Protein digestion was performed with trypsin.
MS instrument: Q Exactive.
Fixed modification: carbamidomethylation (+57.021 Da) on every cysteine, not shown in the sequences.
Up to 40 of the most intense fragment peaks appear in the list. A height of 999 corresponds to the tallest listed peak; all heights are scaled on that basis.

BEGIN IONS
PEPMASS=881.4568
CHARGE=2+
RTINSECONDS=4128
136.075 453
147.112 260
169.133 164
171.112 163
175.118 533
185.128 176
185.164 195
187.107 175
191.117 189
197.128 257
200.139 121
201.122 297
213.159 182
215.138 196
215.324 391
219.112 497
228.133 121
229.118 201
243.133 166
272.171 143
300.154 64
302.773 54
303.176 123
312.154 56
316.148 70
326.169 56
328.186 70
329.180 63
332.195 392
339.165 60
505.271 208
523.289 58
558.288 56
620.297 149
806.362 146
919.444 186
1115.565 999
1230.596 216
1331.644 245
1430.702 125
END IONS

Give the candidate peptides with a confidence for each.
1) AFIVTDPVLADN(+0.98)GTATR: 99%

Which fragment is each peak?
175.12 = y1+ | 505.27 = y5+ | 620.30 = y6+ | 806.36 = y8+ | 919.44 = y9+ | 1115.57 = y11+ | 558.29 = y11++ | 1230.60 = y12+ | 1331.64 = y13+ | 1430.70 = y14+ | 219.11 = b2+ | 332.20 = b3+ | 191.12 = a2+ | 169.13 = int(PV-CO) | 185.13 = int(LA) | 185.16 = int(IV-CO) | 197.13 = int(PV) | 201.12 = int(VT) | 213.16 = int(IV) | 300.15 = int(LAD) | 312.15 = int(DPV) | 316.15 = int(VTD)

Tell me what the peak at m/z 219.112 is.
The ion at m/z 219.112 is b2+, corresponding to the first 2 residues (AF), charge 1+.